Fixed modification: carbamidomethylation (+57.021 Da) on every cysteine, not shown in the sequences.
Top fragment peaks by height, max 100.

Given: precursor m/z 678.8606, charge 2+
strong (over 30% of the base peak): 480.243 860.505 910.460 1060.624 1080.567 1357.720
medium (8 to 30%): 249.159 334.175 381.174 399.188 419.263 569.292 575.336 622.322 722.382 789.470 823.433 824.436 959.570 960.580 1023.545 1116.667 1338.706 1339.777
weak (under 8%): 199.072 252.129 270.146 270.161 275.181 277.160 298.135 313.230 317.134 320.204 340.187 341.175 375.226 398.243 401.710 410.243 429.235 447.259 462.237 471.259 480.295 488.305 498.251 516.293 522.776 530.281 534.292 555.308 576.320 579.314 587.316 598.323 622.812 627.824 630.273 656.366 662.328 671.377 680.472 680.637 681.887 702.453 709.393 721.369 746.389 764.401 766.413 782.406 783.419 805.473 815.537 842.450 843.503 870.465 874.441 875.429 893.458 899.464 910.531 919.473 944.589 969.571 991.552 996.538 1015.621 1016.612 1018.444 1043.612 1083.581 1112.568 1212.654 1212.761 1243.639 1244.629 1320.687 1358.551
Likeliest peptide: LYGLSTFK[hydroxyisobutyryl]DAR - highly likely
Chemical formula: C62H97N15O19 | Calculated monoisotopic mass: 1355.7085 Da | Share of listed intensity explained: 32% | Bonds covered: 8 of 10 | Source protein: Exocyst complex component 6 (Exoc6, Q8R313) | Protein positions: 582-592 | Taxon: Mus musculus | Observed mass: 1355.707 Da | Residues the ladder does not order: D9-R11
Marked peaks: 249.159 is a2, 334.175 is b3, 419.263 is a4, 447.259 is b4, 534.292 is b5, 622.322 is y10²⁺, 722.382 is y5, 764.401 is b7-H2O, 782.406 is b7, 823.433 is y6, 910.460 is y7, 996.538 is b8, 1023.545 is y8, 1080.567 is y9, 1243.639 is y10

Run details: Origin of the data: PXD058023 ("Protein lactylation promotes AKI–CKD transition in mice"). The biological material was derived from Mus musculus. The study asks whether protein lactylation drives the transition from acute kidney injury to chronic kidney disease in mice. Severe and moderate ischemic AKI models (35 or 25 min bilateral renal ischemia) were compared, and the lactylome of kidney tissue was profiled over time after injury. Recorded for this sample: material: kidney. Protease used: trypsin. Spectra were acquired on timsTOF Pro. Multiply charged fragments may be listed at their singly charged m/z, since the data were charge-deconvoluted.